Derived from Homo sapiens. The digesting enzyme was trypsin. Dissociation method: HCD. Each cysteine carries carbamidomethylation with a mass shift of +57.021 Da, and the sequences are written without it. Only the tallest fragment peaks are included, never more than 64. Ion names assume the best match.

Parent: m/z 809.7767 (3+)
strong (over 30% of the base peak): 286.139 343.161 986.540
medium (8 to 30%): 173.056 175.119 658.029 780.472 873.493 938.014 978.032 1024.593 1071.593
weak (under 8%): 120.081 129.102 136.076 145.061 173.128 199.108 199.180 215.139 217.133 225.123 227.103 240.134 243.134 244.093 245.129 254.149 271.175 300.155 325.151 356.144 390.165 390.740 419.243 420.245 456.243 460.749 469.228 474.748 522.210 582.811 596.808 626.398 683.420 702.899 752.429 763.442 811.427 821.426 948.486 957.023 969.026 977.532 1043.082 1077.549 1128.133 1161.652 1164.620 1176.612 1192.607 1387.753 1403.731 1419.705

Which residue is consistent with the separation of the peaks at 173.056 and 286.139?
The match is leucine or isoleucine (L/I): gap 113.083, residue mass 113.084.

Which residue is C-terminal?
R, that is, arginine.

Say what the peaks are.
175.12: y1
626.40: y6
683.42: y7
780.47: y8
390.74: y8 2+
1024.59: y10
1161.65: y11
702.90: y13 2+
752.43: y14 2+
873.49: y16 2+
938.01: y17 2+
986.54: y18 2+
1043.08: y19 2+
1071.59: y20 2+
1128.13: y21 2+
173.06: b1
286.14: b2
343.16: b3
456.24: b4
1403.73: b12
271.18: y2-NH3
763.44: y8-NH3
1387.75: y13-NH3
977.53: y18-H2O 2+
978.03: y18-NH3 2+
325.15: b3-H2O
145.06: a1
199.11: int PE-CO
215.14: int EL-CO
217.13: int PF-CO
225.12: int EL-H2O
227.10: int PE
243.13: int EL
245.13: int PF
356.14: int PEE
469.23: int LPEE
120.08: imm F

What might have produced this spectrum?
(+43.01)-ELGLPEELVSRHPFPGPGLAIR, probability 0.99